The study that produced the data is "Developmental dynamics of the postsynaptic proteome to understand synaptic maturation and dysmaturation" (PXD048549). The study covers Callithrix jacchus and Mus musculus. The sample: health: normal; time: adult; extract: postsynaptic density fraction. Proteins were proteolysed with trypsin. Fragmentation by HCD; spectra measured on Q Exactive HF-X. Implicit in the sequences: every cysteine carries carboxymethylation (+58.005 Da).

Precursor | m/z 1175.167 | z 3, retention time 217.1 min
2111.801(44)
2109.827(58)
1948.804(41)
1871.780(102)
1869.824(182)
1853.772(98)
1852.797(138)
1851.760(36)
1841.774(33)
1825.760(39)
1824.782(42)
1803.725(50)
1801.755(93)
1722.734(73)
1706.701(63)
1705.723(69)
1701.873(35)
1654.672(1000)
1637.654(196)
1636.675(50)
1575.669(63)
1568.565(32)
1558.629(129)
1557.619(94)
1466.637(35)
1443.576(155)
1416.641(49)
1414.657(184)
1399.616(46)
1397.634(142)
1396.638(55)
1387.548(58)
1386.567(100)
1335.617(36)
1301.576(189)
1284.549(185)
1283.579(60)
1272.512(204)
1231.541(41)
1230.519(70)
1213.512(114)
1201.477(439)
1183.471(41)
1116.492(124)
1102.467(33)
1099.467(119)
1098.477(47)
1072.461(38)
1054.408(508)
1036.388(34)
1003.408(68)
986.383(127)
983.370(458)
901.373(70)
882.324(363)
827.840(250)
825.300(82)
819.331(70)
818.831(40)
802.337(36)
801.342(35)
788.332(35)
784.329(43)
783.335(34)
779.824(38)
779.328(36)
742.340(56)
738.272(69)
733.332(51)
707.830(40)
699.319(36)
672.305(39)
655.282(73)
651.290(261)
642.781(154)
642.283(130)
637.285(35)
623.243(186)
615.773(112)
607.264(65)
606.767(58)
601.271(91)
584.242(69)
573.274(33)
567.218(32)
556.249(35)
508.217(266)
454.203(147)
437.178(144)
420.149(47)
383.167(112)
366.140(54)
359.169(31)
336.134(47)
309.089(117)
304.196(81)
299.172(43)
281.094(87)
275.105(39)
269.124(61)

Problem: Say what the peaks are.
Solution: 269.124 = PNG internal, 275.105 = IC internal, 281.094 = CF-CO internal, 299.172 = INA internal, 309.089 = CF internal, 336.134 = y2, 359.169 = b3-H2O, 383.167 = PNGN internal, 420.149 = y3-NH3, 437.178 = y3, 454.203 = PNGNA internal, 508.217 = y4, 601.271 = PNGNAF internal, 606.767 = b11-H2O²⁺, 607.264 = b11-NH3²⁺, 615.773 = b11²⁺, 623.243 = y5, 642.283 = b12-H2O²⁺, 642.781 = b12-NH3²⁺, 651.290 = b12²⁺, 655.282 = b6-NH3, 672.305 = b6, 699.319 = b13-NH3²⁺, 707.830 = b13²⁺, 738.272 = y6, 779.824 = b14-NH3²⁺, 783.335 = b7-H2O, 784.329 = b7-NH3, 788.332 = b14²⁺, 801.342 = b7, 818.831 = y16-H2O²⁺, 819.331 = y16-NH3²⁺, 825.300 = y7, 827.840 = y16²⁺, 882.324 = y8, 901.373 = y17²⁺, 983.370 = y9, 986.383 = b9-NH3, 1003.408 = b9, 1036.388 = y10-H2O, 1054.408 = y10, 1098.477 = b10-H2O, 1099.467 = b10-NH3, 1116.492 = b10, 1183.471 = y11-H2O, 1201.477 = y11, 1213.512 = b11-NH3, 1230.519 = b11, 1272.512 = y12, 1284.549 = b12-NH3, 1301.576 = b12, 1386.567 = y13, 1396.638 = b13-H2O, 1397.634 = b13-NH3, 1414.657 = b13, 1443.576 = y14, 1557.619 = y15, 1558.629 = b14-NH3, 1575.669 = b14, 1636.675 = y16-H2O, 1637.654 = y16-NH3, 1654.672 = y16, 1705.723 = b15-NH3, 1722.734 = b15, 1801.755 = y17, 1852.797 = b16-NH3, 1869.824 = b16, 1948.804 = y18, 2109.827 = y19

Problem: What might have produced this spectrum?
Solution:
1. QTFTGHESDINAICFFPNGNAFATGSDDATCR (0.99)

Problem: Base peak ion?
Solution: The ion y16 gives the peak at m/z 1654.672; it corresponds to the last 16 residues (PNGNAFATGSDDATCR), charge 1+.

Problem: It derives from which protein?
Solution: Guanine nucleotide-binding protein G(I)/G(S)/G(T) subunit beta-1 (Gnb1, P62874, Mus musculus), residues 220 to 251.

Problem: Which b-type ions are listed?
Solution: b6, b7, b9, b10, b11, b12, b13, b14, b15 and b16.